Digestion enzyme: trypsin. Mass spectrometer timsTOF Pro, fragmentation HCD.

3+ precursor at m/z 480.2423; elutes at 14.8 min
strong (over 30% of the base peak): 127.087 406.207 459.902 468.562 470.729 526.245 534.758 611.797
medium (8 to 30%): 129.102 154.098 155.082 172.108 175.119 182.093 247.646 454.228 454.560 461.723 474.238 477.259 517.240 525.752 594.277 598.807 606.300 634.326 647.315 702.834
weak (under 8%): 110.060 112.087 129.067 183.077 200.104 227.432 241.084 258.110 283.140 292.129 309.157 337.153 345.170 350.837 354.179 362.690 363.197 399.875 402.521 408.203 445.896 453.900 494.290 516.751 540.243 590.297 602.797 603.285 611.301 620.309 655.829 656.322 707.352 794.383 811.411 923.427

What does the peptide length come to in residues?
11 residues long.

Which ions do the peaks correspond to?
175.119  y1
494.290  y3
247.646  y3^2
362.690  y5^2
811.411  y6
406.207  y6^2
470.729  y7^2
534.758  y8^2
620.309  y9^2
655.829  y10^2
200.104  b2
477.259  y3-NH3
606.300  y4-NH3
707.352  y5-NH3
794.383  y6-NH3
923.427  y7-NH3
461.723  y7-H2O^2
525.752  y8-H2O^2
526.245  y8-NH3^2
611.301  y9-H2O^2
611.797  y9-NH3^2
647.315  y10-NH3^2
182.093  b2-H2O
183.077  b2-NH3
354.179  b3-NH3
172.108  a2
474.238  prec-H2O^3
258.110  int(QE)
112.087  Imm-R-NH3

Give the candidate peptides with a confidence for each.
  QAK[+43.0058]QESTEYRR (90%)

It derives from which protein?
Vimentin (VIM, P08670), residues 311 to 321.

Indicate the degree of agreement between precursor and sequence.
The m/z should be 480.2393 in theory, so the error is +6.3 ppm.

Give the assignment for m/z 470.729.
You are looking at y7^2 at m/z 470.729, which corresponds to the last 7 residues (ESTEYRR), charge 2+.

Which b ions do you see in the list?
b2.